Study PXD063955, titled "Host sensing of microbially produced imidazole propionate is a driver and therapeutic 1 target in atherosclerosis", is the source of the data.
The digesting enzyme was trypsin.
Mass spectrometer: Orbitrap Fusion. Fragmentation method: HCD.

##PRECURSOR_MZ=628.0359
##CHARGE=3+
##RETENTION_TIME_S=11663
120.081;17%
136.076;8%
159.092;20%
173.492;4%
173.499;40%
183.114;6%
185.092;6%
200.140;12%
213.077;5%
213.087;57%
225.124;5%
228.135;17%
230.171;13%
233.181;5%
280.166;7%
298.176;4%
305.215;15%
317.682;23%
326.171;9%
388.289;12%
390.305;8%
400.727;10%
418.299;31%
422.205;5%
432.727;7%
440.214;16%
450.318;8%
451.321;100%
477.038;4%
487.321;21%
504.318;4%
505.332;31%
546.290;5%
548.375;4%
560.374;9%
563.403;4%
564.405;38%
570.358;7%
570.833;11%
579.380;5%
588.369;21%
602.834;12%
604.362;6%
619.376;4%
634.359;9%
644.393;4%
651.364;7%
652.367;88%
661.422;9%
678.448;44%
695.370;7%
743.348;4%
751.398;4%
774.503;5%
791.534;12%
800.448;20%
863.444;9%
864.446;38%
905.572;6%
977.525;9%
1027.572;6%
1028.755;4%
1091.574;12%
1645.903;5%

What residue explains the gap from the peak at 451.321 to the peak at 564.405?
Spacing 113.084 -> leucine or isoleucine (L/I), residue mass 113.084.

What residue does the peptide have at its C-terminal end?
Lysine, written K.

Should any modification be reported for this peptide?
Reportable modification: yes; a TMTpro tag on the N-terminus, oxidation on M3 and a TMTpro tag on K11.

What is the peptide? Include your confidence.
[TMTpro]-ISM[Oxidation]PDLNLNLK[TMTpro]
Estimated confidence: 0.99

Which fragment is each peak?
451.321 -> y1; 652.367 -> b3; 213.087 -> internal-PD; 678.448 -> y3; 864.446 -> b5; 564.405 -> y2; 418.299 -> b1; 505.332 -> b2; 588.369 -> b3-64; 487.321 -> b2-18; 800.448 -> b5-64; 228.135 -> internal-LN; 440.214 -> internal-PDLN; 305.215 -> whole tag; 200.140 -> internal-LN-28; 1091.574 -> b7; 791.534 -> y4; 977.525 -> b6; 634.359 -> b3-18; 326.171 -> internal-PDL; 661.422 -> y3-17; 390.305 -> a1; 905.572 -> y5; 1027.572 -> b7-64; 185.092 -> internal-PD-28; 774.503 -> y4-17

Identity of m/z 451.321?
Assignment for m/z 451.321: y1, i.e. the last residue (K), charge 1+.

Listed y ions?
y1, y2, y3, y4 and y5.

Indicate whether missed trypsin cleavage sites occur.
No, none.